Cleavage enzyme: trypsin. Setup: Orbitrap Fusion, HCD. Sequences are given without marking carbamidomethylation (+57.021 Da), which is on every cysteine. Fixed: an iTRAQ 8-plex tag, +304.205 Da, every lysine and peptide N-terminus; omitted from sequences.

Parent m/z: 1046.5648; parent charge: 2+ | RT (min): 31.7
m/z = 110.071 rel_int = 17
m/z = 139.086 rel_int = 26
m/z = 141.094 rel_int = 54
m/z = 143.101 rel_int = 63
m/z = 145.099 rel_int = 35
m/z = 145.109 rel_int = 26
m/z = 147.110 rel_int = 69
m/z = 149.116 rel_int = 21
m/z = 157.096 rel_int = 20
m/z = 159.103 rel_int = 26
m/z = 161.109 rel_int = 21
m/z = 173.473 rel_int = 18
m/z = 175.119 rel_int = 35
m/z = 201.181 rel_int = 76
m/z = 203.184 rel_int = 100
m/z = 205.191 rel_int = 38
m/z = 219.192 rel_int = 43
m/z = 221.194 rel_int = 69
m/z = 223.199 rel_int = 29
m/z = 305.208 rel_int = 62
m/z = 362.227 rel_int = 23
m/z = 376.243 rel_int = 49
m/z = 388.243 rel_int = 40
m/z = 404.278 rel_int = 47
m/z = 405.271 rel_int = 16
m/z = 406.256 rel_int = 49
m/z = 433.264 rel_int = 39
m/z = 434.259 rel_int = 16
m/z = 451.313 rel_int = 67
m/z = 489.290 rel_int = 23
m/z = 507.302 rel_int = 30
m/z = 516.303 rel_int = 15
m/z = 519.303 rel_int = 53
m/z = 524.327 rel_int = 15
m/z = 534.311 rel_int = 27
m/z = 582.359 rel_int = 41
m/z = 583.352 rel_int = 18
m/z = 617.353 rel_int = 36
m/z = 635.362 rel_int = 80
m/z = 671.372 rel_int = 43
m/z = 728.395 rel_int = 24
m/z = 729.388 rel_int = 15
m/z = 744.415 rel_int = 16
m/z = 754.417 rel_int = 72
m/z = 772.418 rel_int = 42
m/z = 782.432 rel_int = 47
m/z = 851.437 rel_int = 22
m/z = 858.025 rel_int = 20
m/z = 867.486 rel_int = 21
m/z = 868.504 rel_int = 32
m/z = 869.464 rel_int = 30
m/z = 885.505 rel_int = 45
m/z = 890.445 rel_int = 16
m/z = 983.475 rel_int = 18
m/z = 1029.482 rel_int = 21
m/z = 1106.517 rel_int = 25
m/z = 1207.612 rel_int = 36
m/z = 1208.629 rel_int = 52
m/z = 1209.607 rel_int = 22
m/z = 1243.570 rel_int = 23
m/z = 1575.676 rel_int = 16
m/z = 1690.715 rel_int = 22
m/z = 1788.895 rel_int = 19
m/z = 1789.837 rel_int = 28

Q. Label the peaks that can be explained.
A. 754.417 y4, 451.313 y1, 305.208 tag ion, 376.243 b1, 885.505 b6, 671.372 b4, 772.418 b5, 582.359 y2, 433.264 b2, 1207.612 y8, 534.311 b3, 867.486 b6-H2O, 110.071 Imm-H, 405.271 a2, 516.303 b3-H2O

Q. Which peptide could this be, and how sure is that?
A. AGTHTLPVEQGDMK [very strong]
Probably mixed in: VDCTAHSELCSAQGVR (2+, m/z 1047.50): 175.119 y1, 519.303 b2, 890.445 y8, 1106.517 y10, 1243.570 y11, 1575.676 y14, 1690.715 y15